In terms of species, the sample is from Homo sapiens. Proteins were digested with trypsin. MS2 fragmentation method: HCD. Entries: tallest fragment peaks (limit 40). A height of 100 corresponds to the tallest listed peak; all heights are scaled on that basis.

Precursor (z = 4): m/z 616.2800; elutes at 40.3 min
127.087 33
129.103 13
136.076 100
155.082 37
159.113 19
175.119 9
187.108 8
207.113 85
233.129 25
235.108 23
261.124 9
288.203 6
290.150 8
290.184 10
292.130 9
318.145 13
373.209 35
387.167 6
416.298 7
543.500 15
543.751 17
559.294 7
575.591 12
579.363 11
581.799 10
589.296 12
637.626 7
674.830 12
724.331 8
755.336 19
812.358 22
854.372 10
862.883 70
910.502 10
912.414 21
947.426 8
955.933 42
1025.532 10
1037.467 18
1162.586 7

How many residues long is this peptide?
21 amino acid residues.

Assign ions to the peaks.
mz,ion
175.119,y1 +R
288.203,y2 +L
416.298,y3 +K
579.363,y4 +Y
290.184,y4++
910.502,y7 +TTE
1025.532,y8 +D
1162.586,y9 +H
581.799,y9++
674.830,y11++ +GE
812.358,y13++ +N(deam)C(cam)
862.883,y14++ +T
575.591,y14+++
912.414,y15++ +V
955.933,y16++ +S
637.626,y16+++
1037.467,y17++ +Y
724.331,y18+++ +P
543.500,y18++++
235.108,b2 +AY
292.130,b3 +G
854.372,y14-NH3++
947.426,y16-NH3++
207.113,a2
127.087,int(GP-CO)
155.082,int(GP)
159.113,int(SV-CO)
187.108,int(SV)
233.129,int(PY-CO)
261.124,int(PY)
318.145,int(YGP)
136.076,imm. Y
543.751,y18++++ M+1

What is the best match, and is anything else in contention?
AYGPYSVTN(deam)C(cam)GEHDTTEYKLR
Probability: 0.99
Next best: n/a